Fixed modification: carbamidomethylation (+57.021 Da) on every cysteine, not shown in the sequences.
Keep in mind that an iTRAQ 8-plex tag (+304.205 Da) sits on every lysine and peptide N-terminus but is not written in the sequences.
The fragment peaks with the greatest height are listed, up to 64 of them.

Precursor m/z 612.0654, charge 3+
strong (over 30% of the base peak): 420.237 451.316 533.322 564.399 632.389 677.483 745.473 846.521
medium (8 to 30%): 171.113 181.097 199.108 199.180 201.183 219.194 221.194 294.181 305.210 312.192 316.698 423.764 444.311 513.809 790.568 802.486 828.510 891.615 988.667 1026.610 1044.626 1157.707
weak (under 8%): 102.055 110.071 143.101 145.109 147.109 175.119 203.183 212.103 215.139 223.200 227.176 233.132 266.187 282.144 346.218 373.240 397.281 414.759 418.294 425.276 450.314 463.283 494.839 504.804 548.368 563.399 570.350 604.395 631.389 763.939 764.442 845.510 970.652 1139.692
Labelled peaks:
- int(TP-CO), 171.11
- int(TP-H2O), 181.10
- int(TP), 199.11
- int(LI-CO), 199.18
- int(LT), 215.14
- int(LI), 227.18
- int(LTP-H2O), 294.18
- cleaved tag, 305.21
- int(LTP), 312.19
- b1, 420.24
- int(PTLI), 425.28
- y1, 451.32
- y6^2, 494.84
- b2, 533.32
- y2, 564.40
- a3, 604.40
- b3, 632.39
- y3, 677.48
- b4, 745.47
- y4, 790.57
- b5-H2O, 828.51
- b5, 846.52
- y5, 891.62
- y6-H2O, 970.65
- y6, 988.67
- b7-H2O, 1026.61
- b7, 1044.63
- b8-H2O, 1139.69
- b8, 1157.71
Best match: DIVLTPTLILK (0.99)
Theoretical neutral mass: 1833.1800 Da
Precursor mass error: -3.1 ppm
Explained intensity: 76%
Bonds covered: 10 of 10
Source protein: Major facilitator superfamily (MFS) profile domain-containing protein (PTTT1_LOCUS11689, A0A8J9SHL7)
Protein positions: 337-347
Taxon: Phaeodactylum tricornutum

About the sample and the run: Organism(s): Phaeodactylum tricornutum. Sample conditions: material: cells. The proteins underwent trypsin digestion. The measurements were made on LTQ Orbitrap Velos.